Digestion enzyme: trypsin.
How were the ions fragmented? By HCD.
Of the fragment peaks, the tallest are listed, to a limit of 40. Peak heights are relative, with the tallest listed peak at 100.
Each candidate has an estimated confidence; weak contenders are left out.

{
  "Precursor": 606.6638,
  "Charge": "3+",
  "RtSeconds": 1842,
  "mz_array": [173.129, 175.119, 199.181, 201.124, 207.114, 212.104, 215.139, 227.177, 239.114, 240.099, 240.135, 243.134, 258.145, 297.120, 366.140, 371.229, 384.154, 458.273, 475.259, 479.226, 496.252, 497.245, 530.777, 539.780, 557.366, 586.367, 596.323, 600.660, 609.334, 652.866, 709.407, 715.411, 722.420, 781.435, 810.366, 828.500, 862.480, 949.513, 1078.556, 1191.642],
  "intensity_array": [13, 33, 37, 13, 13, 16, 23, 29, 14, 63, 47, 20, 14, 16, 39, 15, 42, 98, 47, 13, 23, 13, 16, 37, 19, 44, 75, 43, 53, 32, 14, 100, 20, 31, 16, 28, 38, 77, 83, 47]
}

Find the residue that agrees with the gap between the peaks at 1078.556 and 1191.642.
The residue matching the gap of 113.086 is leucine or isoleucine (L/I), residue mass 113.084.

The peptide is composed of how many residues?
Number of residues: 16.

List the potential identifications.
QQGSLIIESFEKPSVR
ID confidence: very strong

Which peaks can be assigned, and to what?
y1: 175.119
y4: 458.273
y5: 586.367
y6: 715.411
y7: 862.480
y8: 949.513
y8²⁺: 475.259
y9: 1078.556
y9²⁺: 539.780
y10: 1191.642
y10²⁺: 596.323
y11²⁺: 652.866
y12²⁺: 709.407
y14²⁺: 781.435
y9-H2O²⁺: 530.777
b2-H2O: 239.114
b2-NH3: 240.099
b3-NH3: 297.120
b4-NH3: 384.154
b5-H2O: 496.252
b6-H2O: 609.334
b7-H2O: 722.420
p-H2O³⁺: 600.660
int SL-CO: 173.129
int LI-CO: 199.181
int SL: 201.124
int IE-CO: 215.139
int LI: 227.177
int EK-H2O: 240.135
int IE: 243.134
int EK: 258.145
int GSLI: 371.229

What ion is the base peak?
mz=715.411; ion=y6; description=the last 6 residues (EKPSVR), charge 1+

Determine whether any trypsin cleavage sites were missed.
No missed sites.